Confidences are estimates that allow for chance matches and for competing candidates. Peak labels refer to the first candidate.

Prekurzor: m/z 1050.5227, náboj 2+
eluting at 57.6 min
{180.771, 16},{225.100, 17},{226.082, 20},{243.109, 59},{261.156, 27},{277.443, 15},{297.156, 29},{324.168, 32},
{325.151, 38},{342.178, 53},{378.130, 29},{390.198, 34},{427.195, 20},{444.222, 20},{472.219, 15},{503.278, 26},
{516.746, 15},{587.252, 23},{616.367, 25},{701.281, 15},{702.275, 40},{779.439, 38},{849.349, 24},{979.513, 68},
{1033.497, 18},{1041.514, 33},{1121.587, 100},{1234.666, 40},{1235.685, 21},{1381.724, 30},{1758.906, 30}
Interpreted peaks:
y2 +NK 261.156
y3 +E 390.198
y4 +I 503.278
y5 +L 616.367
y6 +Y 779.439
y8 +AE 979.513
y10 +AA 1121.587
y11 +I 1234.666
y12 +F 1381.724
b2 +QN 243.109
b3 +V 342.178
b2-H2O 225.100
b2-NH3 226.082
b3-H2O 324.168
b3-NH3 325.151
b4-NH3 472.219
b5-NH3 587.252
b6-H2O 701.281
b6-NH3 702.275
b7-NH3 849.349
prec-H2O++ 1041.514
FDD internal 378.130
Peptide: QNVFDDFIAAAEYLIENK (confidence 99%)
PTMs: none
Chemical formula: C96H142N22O31
Monoisotopic mass: 2099.0211 Da
Explained intensity: 81%
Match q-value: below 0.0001
Observed mass: 2099.031 Da
Stretches of unproven order: Q1-N2, F4-D6, A11-E12, N17-K18

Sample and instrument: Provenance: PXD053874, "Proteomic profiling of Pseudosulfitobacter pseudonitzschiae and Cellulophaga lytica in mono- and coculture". The study covers Cellulophaga lytica and Pseudosulfitobacter pseudonitzschiae. Sample details: material: cells from agar colonies; medium: RMAR agar (1.2% agar). The peptides result from digestion with trypsin. Setup: Orbitrap Exploris 480, HCD.